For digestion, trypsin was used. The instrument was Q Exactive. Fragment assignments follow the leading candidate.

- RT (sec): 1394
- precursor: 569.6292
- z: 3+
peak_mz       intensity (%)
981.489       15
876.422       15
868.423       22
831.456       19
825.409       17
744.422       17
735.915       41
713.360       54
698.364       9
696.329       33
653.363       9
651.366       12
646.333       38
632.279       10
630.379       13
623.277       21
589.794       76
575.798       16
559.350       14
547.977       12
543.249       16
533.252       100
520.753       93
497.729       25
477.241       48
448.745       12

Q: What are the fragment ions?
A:
559.350,y(5)
630.379,y(6)
744.422,y(7)
831.456,y(8)
543.249,b(4)
713.360,b(6)
876.422,b(7)
632.279,b(11)^2+
696.329,b(6)-17
623.277,b(11)-18^2+

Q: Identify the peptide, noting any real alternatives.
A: QEREIGYSNADVVVK
Confidence: very strong

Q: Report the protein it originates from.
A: Probable inactive shikimate kinase like 2, chloroplastic (SKL2, O82290), residues 306 to 320; the same sequence is also encoded elsewhere (other genes: 1).

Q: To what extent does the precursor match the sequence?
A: Computed m/z 569.6284, giving +1.3 ppm error.

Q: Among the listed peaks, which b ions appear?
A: b4, b6, b7 and b11.